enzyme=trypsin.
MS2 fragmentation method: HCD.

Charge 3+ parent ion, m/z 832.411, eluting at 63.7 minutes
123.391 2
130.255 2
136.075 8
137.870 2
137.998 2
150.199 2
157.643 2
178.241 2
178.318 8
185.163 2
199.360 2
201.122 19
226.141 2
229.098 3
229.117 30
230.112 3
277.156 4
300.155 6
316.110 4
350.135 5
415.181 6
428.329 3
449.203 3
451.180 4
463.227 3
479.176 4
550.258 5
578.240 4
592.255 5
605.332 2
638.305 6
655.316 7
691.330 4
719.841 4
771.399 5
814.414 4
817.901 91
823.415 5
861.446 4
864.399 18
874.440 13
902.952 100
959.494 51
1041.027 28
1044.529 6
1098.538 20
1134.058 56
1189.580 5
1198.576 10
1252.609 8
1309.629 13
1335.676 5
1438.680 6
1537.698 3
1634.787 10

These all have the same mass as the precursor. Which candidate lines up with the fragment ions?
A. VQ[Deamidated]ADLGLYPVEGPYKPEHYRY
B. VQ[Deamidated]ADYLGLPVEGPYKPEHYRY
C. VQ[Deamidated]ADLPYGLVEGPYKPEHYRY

Chosen: B (VQ[Deamidated]ADYLGLPVEGPYKPEHYRY). Counting the matched b and y ions gives 17 for A, 21 for B and 14 for C.

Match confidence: very strong, 99%
Identified fragments:
y4: 638.305
y6: 864.399
y9: 1252.609
y10: 1309.629
y10(2+): 655.316
y11: 1438.680
y11(2+): 719.841
y13: 1634.787
y13(2+): 817.901
y14(2+): 874.440
y15(2+): 902.952
y16(2+): 959.494
y17(2+): 1041.027
y18(2+): 1098.538
y19(2+): 1134.058
y20(2+): 1198.576
b2: 229.117
b3: 300.155
b4: 415.181
b5: 578.240
b6: 691.330
y20-H2O(2+): 1189.580
a2: 201.122
internal YL: 277.156
internal Q[Deamidated]AD: 316.110
internal ADY: 350.135
internal DYLG: 449.203
internal Q[Deamidated]ADY: 479.176
imm Y: 136.075